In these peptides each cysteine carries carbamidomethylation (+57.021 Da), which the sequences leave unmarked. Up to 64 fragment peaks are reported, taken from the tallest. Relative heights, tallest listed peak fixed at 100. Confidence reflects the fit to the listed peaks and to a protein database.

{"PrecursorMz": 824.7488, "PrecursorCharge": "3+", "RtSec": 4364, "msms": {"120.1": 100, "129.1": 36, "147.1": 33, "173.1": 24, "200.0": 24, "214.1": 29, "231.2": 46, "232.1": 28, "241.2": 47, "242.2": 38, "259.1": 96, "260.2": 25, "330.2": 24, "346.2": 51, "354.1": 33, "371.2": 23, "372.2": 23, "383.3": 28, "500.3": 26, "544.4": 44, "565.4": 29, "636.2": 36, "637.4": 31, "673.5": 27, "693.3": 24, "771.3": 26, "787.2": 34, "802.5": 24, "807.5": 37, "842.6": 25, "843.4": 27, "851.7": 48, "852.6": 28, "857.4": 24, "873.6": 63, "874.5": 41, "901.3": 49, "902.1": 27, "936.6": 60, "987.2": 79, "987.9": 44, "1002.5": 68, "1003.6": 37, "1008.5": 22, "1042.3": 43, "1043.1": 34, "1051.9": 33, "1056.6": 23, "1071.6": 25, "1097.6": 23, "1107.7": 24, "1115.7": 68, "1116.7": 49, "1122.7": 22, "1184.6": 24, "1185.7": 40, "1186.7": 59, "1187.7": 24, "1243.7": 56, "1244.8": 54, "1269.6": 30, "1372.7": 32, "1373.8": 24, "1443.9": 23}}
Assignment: EELQTAVEEAEGALEAEEGKVLK
Est. probability: 0.99
Close rivals: none
Calculated mass: 2471.2279 Da | Precursor error: -1.3 ppm | Explained intensity: 57% | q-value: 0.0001 | Order not shown by the fragments: G19-L22
Matched peaks: y1 (147.1), y5 (544.4), y6 (673.5), y7 (802.5), y8 (873.6), y9 (1002.5), y10 (1115.7), y11 (1186.7), y12 (1243.7), y13 (1372.7), y14 (1443.9), y15^2 (787.2), y16^2 (851.7), y17^2 (901.3), y18^2 (936.6), y19^2 (987.2), b2 (259.1), b3 (372.2), b4 (500.3), b7 (771.3), y1-18 (129.1), y10-18 (1097.6), y16-18^2 (842.6), b2-18 (241.2), b12-17 (1269.6), a2 (231.2), y8 iso1 (874.5), y9 iso1 (1003.6), y10 iso1 (1116.7), y11 iso1 (1187.7), y12 iso1 (1244.8), y13 iso1 (1373.8)

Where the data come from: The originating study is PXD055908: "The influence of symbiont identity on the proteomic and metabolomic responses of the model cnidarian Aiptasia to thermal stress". Species sampled: Exaiptasia diaphana. The sample: material: host tissue fraction (symbionts removed). For digestion, trypsin was used. These are HCD spectra acquired on Orbitrap Fusion Lumos. Fragment tolerance: 0.5 m/z.